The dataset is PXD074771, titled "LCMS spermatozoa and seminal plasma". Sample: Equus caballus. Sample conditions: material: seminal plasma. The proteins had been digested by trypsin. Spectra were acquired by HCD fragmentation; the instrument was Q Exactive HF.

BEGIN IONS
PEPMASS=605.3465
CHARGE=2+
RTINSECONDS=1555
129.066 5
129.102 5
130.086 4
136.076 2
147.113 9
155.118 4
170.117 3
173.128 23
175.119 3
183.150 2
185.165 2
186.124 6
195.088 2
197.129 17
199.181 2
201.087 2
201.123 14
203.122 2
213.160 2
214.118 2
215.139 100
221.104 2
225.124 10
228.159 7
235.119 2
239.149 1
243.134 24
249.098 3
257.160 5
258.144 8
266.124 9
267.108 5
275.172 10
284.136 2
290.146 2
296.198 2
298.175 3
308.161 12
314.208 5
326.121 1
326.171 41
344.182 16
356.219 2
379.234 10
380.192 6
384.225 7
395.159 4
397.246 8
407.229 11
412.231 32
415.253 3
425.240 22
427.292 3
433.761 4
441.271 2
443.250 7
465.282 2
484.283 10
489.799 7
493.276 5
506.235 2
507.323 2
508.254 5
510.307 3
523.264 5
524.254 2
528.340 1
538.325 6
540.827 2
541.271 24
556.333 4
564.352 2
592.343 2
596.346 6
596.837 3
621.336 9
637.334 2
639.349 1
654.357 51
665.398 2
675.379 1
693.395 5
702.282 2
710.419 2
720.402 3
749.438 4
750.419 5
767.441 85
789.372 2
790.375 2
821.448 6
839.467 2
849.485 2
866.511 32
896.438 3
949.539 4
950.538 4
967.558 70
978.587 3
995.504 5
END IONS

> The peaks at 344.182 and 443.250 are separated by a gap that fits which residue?
The match is valine (V): gap 99.068, residue mass 99.068.

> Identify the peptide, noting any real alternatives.
* EITVLLEHQK - near certain, 99%

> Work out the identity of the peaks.
- y1, 147.11
- y2, 275.17
- y3, 412.23
- y4, 541.27
- y5, 654.36
- y6, 767.44
- y6 2+, 384.23
- y7, 866.51
- y7 2+, 433.76
- y8, 967.56
- y8 2+, 484.28
- y9 2+, 540.83
- b2, 243.13
- b3, 344.18
- b4, 443.25
- b5, 556.33
- y1-H2O, 129.10
- y1-NH3, 130.09
- y2-H2O, 257.16
- y2-NH3, 258.14
- y4-H2O, 523.26
- y5-NH3, 637.33
- y6-H2O, 749.44
- y6-NH3, 750.42
- y7-NH3, 849.49
- y8-H2O, 949.54
- y8-NH3, 950.54
- b2-H2O, 225.12
- b3-H2O, 326.17
- b4-H2O, 425.24
- b5-H2O, 538.33
- a2, 215.14
- a4, 415.25
- a5, 528.34
- precursor-H2O 2+, 596.35
- precursor-NH3 2+, 596.84
- internal-TV-CO, 173.13
- internal-VL-CO, 185.17
- internal-TV, 201.12
- internal-VL, 213.16
- internal-EH-H2O, 249.10
- internal-HQ, 266.12
- internal-EH, 267.11
- internal-ITV-H2O, 296.20
- internal-ITV, 314.21
- internal-LLE, 356.22
- internal-LEH, 380.19
- internal-ITVL, 427.29
- internal-LLEH, 493.28
- internal-LEHQ, 508.25